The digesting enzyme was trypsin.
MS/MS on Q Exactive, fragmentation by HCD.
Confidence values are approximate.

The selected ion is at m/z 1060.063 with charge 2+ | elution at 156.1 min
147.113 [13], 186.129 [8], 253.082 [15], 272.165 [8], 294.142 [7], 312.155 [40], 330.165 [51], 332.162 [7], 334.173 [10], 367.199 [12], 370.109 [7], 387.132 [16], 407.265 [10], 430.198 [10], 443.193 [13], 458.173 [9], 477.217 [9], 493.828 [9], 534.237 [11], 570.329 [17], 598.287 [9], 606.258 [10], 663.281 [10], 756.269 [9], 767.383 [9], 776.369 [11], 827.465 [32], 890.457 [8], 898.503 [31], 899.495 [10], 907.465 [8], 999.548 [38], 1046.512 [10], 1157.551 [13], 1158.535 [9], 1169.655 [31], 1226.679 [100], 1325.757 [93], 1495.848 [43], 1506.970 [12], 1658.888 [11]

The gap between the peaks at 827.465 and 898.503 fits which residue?
gap=71.038; residue=alanine (A); residue mass=71.037

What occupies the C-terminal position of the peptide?
Lysine (K)

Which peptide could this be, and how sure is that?
1) ESLMYGIVGGLTAGSLYFLK (prob. 0.99)

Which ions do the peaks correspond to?
- y1, 147.113
- b3-H2O, 312.155
- b3, 330.165
- internal SLM, 332.162
- internal YGI, 334.173
- y3, 407.265
- b4-H2O, 443.193
- y4, 570.329
- b5-H2O, 606.258
- b6-H2O, 663.281
- b7-H2O, 776.369
- y7, 827.465
- y8, 898.503
- y9, 999.548
- y11, 1169.655
- y12, 1226.679
- y13, 1325.757
- y15, 1495.848

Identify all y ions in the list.
y1, y3, y4, y7, y8, y9, y11, y12, y13 and y15.